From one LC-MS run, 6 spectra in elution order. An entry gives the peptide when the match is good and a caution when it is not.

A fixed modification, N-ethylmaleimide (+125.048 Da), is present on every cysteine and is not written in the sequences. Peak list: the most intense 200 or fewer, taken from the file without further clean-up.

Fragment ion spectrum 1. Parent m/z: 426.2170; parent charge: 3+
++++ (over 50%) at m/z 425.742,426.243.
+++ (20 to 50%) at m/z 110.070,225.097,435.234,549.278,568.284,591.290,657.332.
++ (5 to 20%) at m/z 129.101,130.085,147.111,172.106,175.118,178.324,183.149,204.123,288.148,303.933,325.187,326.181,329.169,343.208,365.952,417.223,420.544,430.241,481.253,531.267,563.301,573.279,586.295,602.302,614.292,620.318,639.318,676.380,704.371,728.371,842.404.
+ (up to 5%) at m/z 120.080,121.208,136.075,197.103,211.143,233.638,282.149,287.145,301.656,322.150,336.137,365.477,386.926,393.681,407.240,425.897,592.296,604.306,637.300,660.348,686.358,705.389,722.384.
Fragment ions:
y(1)	175.118
y(3)	343.208
y(3)^2+	172.106
y(4)	430.241
y(6)	586.295
y(7)	657.332
y(7)^2+	329.169
y(8)	728.371
y(9)	842.404
b(2)	225.097
b(3)	322.150
b(4)	435.234
b(5)	549.278
b(6)	620.318
y(3)-17	326.181
y(5)-18	481.253
y(6)-18	568.284
y(7)-18	639.318
b(4)-18	417.223
b(5)-18	531.267
b(6)-18	602.302
b(6)-18^2+	301.656
a(2)	197.103
a(4)	407.240
prec-17^3+	420.544
int. PL-28	183.149
int. PL	211.143
int. PLN	325.187
imm H	110.070
Top candidate: HSPLNAASS(-18.01)SPAR, 55% or HSPLNAAS(-18.01)SSPAR, 30%

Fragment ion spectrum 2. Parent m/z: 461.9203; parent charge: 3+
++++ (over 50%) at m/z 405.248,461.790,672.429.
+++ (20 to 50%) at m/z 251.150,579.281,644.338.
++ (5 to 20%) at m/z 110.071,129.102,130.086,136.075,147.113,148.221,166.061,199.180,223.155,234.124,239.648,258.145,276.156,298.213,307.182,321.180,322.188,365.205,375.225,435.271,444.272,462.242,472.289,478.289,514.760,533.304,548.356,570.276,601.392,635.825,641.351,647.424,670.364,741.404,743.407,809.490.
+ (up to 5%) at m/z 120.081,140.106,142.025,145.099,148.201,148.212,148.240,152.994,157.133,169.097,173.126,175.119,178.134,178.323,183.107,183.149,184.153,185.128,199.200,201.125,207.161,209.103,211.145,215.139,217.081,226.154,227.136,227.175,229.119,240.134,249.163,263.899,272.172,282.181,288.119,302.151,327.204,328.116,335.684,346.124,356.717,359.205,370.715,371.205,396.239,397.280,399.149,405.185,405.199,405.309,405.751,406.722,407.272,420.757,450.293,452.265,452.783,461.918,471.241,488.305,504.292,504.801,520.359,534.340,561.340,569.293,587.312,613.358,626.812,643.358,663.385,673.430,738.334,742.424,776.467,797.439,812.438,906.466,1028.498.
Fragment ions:
y(1)	175.119
y(2)	272.172
y(3)	359.205
y(4)	472.289
y(5)	587.312
y(6)	644.338
y(7)	743.407
y(8)	906.466
b(3)	365.205
b(3)^2+	183.107
b(4)	478.289
b(4)^2+	239.648
b(5)	641.351
b(5)^2+	321.180
b(6)^2+	370.715
b(7)	797.439
a(4)	450.293
a(5)	613.358
imm H	110.071
imm Y	136.075
Top candidate: RAHLYVGN(+0.98)LSPR, 99%
Share of listed intensity explained: 16%

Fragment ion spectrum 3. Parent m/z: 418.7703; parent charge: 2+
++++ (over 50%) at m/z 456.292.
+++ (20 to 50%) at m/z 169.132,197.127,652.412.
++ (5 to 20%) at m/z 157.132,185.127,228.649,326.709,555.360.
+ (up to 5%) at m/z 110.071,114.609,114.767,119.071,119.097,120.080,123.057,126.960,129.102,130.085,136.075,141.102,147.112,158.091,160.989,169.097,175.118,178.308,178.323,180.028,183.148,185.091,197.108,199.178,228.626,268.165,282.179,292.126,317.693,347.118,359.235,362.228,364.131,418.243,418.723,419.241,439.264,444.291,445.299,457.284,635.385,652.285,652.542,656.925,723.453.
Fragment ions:
y(1)	175.118
y(3)	359.235
y(4)	456.292
y(4)^2+	228.649
y(5)	555.360
y(6)	652.412
y(6)^2+	326.709
y(7)	723.453
y(7)^2+	362.228
b(2)	185.127
b(3)	282.179
y(1)-17	158.091
y(4)-17	439.264
y(6)-17	635.385
a(2)	157.132
int. AP-28	141.102
int. AP	169.097
int. PV-28	169.132
int. PV	197.127
int. APV	268.165
Top candidate: LAPVPALR, 99%
Share of listed intensity explained: 88%

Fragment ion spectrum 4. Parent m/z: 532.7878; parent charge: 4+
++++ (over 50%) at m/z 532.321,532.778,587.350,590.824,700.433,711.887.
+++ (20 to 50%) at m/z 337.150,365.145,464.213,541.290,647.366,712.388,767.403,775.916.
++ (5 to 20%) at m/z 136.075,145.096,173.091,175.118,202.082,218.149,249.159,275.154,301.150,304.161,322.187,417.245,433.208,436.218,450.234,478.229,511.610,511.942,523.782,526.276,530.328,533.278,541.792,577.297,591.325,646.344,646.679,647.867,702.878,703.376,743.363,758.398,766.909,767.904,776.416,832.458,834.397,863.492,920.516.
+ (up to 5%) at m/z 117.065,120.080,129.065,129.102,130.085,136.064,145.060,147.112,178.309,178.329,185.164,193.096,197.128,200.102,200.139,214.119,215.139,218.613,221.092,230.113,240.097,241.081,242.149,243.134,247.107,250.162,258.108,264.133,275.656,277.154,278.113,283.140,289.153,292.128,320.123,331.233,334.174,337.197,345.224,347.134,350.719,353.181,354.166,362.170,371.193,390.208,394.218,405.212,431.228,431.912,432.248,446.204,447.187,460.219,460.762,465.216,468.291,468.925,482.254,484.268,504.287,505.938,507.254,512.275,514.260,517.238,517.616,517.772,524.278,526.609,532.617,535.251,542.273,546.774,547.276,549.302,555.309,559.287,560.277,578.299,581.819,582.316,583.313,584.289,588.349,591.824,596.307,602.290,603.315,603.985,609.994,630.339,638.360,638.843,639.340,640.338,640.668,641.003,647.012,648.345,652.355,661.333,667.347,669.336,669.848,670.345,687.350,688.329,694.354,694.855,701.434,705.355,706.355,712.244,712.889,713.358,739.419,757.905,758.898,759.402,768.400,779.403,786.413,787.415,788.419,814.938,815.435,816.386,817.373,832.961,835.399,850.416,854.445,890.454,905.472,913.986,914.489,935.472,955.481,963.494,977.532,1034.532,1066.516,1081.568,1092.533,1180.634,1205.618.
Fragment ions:
y(1)	147.112
y(2)	218.149
y(3)	331.233
y(4)	468.291
y(6)	739.419
y(7)	854.445
y(8)^2+	484.268
y(9)	1081.568
y(9)^2+	541.290
y(10)	1180.634
y(10)^2+	590.824
y(10)^3+	394.218
y(11)^2+	647.366
y(11)^3+	431.912
y(12)^2+	711.887
y(13)^2+	775.916
y(13)^3+	517.616
y(14)^2+	832.458
y(14)^3+	555.309
y(15)^2+	913.986
b(2)	173.091
b(3)	301.150
b(4)	464.213
b(5)	577.297
b(6)	705.355
b(7)	834.397
b(16)^2+	955.481
y(1)-18	129.102
y(1)-17	130.085
y(2)-18	200.139
y(10)-18^2+	581.819
y(11)-18^2+	638.360
y(12)-18^2+	702.878
y(13)-18^2+	766.909
y(13)-17^2+	767.403
y(15)-17^2+	905.472
b(3)-18	283.140
b(4)-18	446.204
b(4)-17	447.187
b(5)-18	559.287
b(6)-18	687.350
b(6)-17	688.329
b(7)-18	816.386
b(7)-17	817.373
a(2)	145.096
a(4)	436.218
a(5)	549.302
int. AQ	200.102
int. VN	214.119
int. EI-28	215.139
int. QE-28	230.113
int. QE-18	240.097
int. IQ	242.149
int. EI	243.134
int. YI-28	249.159
int. QE	258.108
int. QY-28	264.133
int. YI	277.154
int. QY	292.128
int. HLA	322.187
int. IQE-18	353.181
int. IQE	371.193
int. QYI	405.212
imm Y	136.075
int. YI-28 M+1	250.162
y(11)^3+ M+1	432.248
b(4) M+1	465.216
y(9)^2+ M+1	541.792
b(5) M+1	578.299
y(10)-18^2+ M+1	582.316
y(10)^2+ M+1	591.325
y(10)^2+ M+2	591.824
y(11)^2+ M+1	647.867
y(12)-18^2+ M+1	703.376
b(6) M+1	706.355
y(12)^2+ M+1	712.388
y(12)^2+ M+2	712.889
y(13)-17^2+ M+1	767.904
y(13)-17^2+ M+2	768.400
y(13)^2+ M+1	776.416
y(14)^2+ M+1	832.961
b(7) M+1	835.399
y(15)^2+ M+1	914.489
Top candidate: TAQYIQEIVNIDRDHLAK selected as M+1, 90%
Share of listed intensity explained: 46%; Protein's organism: Rhodotorula toruloides

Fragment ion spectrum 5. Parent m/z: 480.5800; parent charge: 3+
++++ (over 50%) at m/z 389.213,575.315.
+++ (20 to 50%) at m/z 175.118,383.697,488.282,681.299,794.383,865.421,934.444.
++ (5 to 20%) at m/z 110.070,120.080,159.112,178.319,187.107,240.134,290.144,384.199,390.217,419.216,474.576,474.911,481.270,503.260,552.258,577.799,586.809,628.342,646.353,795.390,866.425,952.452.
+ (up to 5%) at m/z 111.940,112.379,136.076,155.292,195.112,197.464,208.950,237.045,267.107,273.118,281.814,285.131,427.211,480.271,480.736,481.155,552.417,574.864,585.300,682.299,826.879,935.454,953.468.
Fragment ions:
y(1)	175.118
y(2)	290.144
y(3)	389.213
y(3)^2+	195.112
y(4)	488.282
y(5)	575.315
y(6)	646.353
y(10)^2+	586.809
b(5)	552.258
b(6)	681.299
b(7)	794.383
b(8)	865.421
b(9)	952.452
y(2)-17	273.118
y(6)-18	628.342
y(10)-18^2+	577.799
b(9)-18	934.444
a(3)	240.134
prec-18^3+	474.576
int. SV-28	159.112
int. SV	187.107
int. HE	267.107
imm H	110.070
imm F	120.080
y(3) M+1	390.217
prec-18^3+ M+1	474.911
b(6) M+1	682.299
b(7) M+1	795.390
b(8) M+1	866.425
b(9)-18 M+1	935.454
Top candidate: D(-18.01)GLFHELASVVDR, 70% or DGLFHE(-18.01)LASVVDR, 15%

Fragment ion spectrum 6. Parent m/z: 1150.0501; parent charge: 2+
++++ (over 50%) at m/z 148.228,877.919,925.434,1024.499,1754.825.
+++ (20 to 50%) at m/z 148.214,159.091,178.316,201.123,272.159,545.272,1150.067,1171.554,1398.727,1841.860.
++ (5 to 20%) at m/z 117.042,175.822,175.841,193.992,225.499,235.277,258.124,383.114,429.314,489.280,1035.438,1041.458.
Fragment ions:
y(4)	489.280
y(8)	925.434
y(9)	1024.499
y(10)	1171.554
y(16)	1754.825
y(16)^2+	877.919
y(17)	1841.860
b(2)	201.123
b(3)	272.159
b(5)	545.272
int. AW	258.124
imm W	159.091
Top candidate: SLAWSPDGSNLFVGYTDSQVR, 90%
Share of listed intensity explained: 62%

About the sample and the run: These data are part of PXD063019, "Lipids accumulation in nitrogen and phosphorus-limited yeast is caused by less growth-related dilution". The study's record names Yarrowia lipolytica and Rhodotorula toruloides. Experimental condition: strain: IFO0880; material: cells; method: label-free data-dependent acquisition, Orbitrap Fusion Lumos. Proteins were cut into peptides with trypsin. The data were collected using HCD fragmentation.